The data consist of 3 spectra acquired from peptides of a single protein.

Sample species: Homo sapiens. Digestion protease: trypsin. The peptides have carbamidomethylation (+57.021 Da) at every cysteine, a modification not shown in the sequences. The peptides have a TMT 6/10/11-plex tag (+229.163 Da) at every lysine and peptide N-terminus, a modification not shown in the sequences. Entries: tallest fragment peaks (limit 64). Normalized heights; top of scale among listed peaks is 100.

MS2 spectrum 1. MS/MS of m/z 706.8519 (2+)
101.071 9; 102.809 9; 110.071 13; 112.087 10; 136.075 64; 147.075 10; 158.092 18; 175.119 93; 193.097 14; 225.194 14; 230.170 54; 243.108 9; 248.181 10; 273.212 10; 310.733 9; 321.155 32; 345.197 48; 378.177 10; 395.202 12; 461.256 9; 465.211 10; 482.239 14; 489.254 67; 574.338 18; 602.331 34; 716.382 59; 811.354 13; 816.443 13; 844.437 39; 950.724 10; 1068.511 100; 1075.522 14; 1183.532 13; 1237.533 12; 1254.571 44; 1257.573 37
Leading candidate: DGSLNQSSGYR (99%)
Labelled peaks:
m/z 101.071: immonium Q
m/z 112.087: immonium R-NH3
m/z 136.075: immonium Y
m/z 158.092: y1-NH3
m/z 175.119: y1
m/z 230.170: cleaved tag
m/z 243.108: int(NQ)
m/z 321.155: y2-NH3
m/z 345.197: b1
m/z 378.177: y3-NH3
m/z 395.202: y3
m/z 461.256: a3
m/z 465.211: y4-NH3
m/z 482.239: y4
m/z 489.254: b3
m/z 574.338: a4
m/z 602.331: b4
m/z 716.382: b5
m/z 811.354: y7
m/z 816.443: a6
m/z 844.437: b6
m/z 1068.511: y10
m/z 1075.522: b9

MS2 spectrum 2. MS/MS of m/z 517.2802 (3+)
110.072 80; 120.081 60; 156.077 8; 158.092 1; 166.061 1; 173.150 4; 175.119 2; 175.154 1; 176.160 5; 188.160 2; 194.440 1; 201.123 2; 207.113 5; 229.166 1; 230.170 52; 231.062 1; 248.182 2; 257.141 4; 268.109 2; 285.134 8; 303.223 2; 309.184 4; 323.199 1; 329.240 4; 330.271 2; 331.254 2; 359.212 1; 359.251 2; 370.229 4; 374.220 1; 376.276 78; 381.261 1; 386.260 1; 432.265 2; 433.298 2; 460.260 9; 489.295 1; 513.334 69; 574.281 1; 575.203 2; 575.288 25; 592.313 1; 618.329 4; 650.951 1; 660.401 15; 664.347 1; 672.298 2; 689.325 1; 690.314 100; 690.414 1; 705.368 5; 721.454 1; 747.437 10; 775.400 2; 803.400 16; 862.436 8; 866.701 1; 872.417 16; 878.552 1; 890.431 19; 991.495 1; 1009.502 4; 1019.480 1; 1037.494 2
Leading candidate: TEDDLSFHK (99%)
Labelled peaks:
m/z 110.072: immonium H
m/z 120.081: immonium F
m/z 201.123: int(LS)
m/z 230.170: cleaved tag
m/z 231.062: int(DD)
m/z 257.141: int(FH-CO)
m/z 285.134: int(FH)
m/z 303.223: a1
m/z 359.251: y1-NH3
m/z 374.220: y4^2+
m/z 376.276: y1
m/z 432.265: a2
m/z 460.260: b2
m/z 513.334: y2
m/z 575.288: b3
m/z 660.401: y3
m/z 672.298: b4-H2O
m/z 690.314: b4
m/z 747.437: y4
m/z 775.400: a5
m/z 803.400: b5
m/z 862.436: a6
m/z 872.417: b6-H2O
m/z 890.431: b6
m/z 1009.502: a7
m/z 1019.480: b7-H2O
m/z 1037.494: b7

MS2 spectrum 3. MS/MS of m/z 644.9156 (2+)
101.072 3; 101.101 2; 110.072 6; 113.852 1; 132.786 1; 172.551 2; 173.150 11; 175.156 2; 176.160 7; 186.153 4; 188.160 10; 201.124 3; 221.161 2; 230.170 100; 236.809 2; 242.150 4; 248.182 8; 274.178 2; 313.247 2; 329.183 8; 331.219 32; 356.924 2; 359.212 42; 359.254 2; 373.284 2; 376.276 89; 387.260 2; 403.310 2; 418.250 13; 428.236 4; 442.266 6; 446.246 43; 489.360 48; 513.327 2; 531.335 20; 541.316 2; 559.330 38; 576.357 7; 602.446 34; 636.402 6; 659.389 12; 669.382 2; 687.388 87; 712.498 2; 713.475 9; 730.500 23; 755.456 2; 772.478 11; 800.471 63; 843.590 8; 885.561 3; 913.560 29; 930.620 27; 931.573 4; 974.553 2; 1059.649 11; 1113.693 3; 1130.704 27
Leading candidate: ESLQLIK (99%)
Labelled peaks:
m/z 101.072: immonium Q
m/z 201.124: int(SL)
m/z 230.170: cleaved tag
m/z 242.150: int(LQ)
m/z 329.183: int(SLQ)
m/z 331.219: a1
m/z 359.212: b1
m/z 359.254: y1-NH3
m/z 376.276: y1
m/z 418.250: a2
m/z 428.236: b2-H2O
m/z 442.266: int(SLQL)
m/z 446.246: b2
m/z 489.360: y2
m/z 531.335: a3
m/z 541.316: b3-H2O
m/z 559.330: b3
m/z 602.446: y3
m/z 636.402: precursor-NH3^2+
m/z 659.389: a4
m/z 669.382: b4-H2O
m/z 687.388: b4
m/z 712.498: y4-H2O
m/z 713.475: y4-NH3
m/z 730.500: y4
m/z 772.478: a5
m/z 800.471: b5
m/z 843.590: y5
m/z 885.561: a6
m/z 913.560: b6
m/z 930.620: y6

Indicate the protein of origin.
Tyrosine-protein kinase Fyn (FYN, P06241).

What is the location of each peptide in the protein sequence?
DGSLNQSSGYR (19-29), TEDDLSFHK (97-105), ESLQLIK (269-275).

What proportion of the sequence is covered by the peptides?
5% coverage, from 27 of 537 residues.